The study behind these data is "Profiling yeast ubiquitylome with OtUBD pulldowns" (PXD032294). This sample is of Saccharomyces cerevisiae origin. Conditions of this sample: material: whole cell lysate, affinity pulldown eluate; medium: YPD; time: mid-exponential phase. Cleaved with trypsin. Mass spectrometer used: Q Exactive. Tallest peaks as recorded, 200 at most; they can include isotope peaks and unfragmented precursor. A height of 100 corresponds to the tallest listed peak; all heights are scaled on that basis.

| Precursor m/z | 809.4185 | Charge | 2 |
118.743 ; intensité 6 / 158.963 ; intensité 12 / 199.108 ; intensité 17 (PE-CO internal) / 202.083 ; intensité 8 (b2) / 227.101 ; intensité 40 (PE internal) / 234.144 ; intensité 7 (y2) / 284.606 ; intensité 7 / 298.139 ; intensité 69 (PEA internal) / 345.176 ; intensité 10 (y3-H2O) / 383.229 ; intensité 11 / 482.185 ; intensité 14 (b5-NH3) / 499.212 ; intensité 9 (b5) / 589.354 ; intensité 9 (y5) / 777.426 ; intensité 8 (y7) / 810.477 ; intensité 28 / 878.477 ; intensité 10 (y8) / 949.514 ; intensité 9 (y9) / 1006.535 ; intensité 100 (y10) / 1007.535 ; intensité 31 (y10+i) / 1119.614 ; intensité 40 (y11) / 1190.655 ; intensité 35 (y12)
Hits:
* SNPEAIGATSTLIESK - confident
Mods: none | Precursor mass error: -2.0 ppm | Intensity explained: 87% | Backbone bonds with an ion: 9 of 15 | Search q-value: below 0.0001 | Organism: Saccharomyces cerevisiae | Neutral mass: 1616.822 Da | Order taken from the database: S1-N2, P3-E4, S10-T11, L12-E14, S15-K16